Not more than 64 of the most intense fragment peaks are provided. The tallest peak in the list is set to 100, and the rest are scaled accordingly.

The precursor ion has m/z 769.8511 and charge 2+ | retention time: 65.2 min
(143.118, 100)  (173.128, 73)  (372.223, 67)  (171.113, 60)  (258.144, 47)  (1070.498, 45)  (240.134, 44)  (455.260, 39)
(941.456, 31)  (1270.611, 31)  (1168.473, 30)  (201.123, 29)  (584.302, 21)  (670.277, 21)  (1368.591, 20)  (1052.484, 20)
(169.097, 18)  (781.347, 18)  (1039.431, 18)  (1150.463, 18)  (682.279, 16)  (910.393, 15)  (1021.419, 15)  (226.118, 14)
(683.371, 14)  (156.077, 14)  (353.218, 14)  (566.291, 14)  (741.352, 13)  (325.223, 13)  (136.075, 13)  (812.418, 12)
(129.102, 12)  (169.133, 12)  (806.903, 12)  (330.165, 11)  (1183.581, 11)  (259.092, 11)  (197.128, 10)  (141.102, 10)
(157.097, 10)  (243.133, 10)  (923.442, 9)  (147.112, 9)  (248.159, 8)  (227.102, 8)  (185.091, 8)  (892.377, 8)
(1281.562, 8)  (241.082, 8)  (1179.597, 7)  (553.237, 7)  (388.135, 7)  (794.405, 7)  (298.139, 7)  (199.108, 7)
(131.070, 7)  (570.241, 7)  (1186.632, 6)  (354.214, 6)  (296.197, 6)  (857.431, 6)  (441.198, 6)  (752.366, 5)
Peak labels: 147.112 y1 +K; 372.223 y3 +PQ; 553.237 y4 +T[Phospho]; 682.279 y5 +E; 781.347 y6 +V; 910.393 y7 +E; 1039.431 y8 +E; 1168.473 y9 +E; 1281.562 y10 +I; 1368.591 y11 +S; 171.113 b2 +AV; 258.144 b3 +S; 857.431 b8; 129.102 y1-H2O; 354.214 y3-H2O; 455.260 y4-H3PO4; 584.302 y5-H3PO4; 683.371 y6-H3PO4; 812.418 y7-H3PO4; 892.377 y7-H2O; 941.456 y8-H3PO4; 1021.419 y8-H2O; 1070.498 y9-H3PO4; 1150.463 y9-H2O; 1183.581 y10-H3PO4; 1270.611 y11-H3PO4; 240.134 b3-H2O; 353.218 b4-H2O; 143.118 a2; 173.128 int(SI-CO); 201.123 int(SI); 226.118 int(PQ); 241.082 int(EE-H2O); 243.133 int(IE); 259.092 int(EE); 330.165 int(SIE); 388.135 int(EEE)
Match: AVSIEEEVET[Phospho]PQK 0.99
Mods: phosphorylation on T10
Elemental formula: C62H104N15O28P
Monoisotopic mass: 1537.6913 Da
Precursor mass error: -2.4 ppm
Share of listed intensity explained: 76%
Cleavages seen: 10 of 12
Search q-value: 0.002
Protein: Nucleolar protein 56 (AXG93_2415s1090, A0A176VUP9)
Protein positions: 595-607
Observed mass: 1537.688 Da
Stretches of unproven order: A1-V2, P11-Q12

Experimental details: Material from Marchantia polymorpha was analysed. Peptides were produced with trypsin as the protease. Instrument: Orbitrap Exploris 480 (fragmentation by HCD).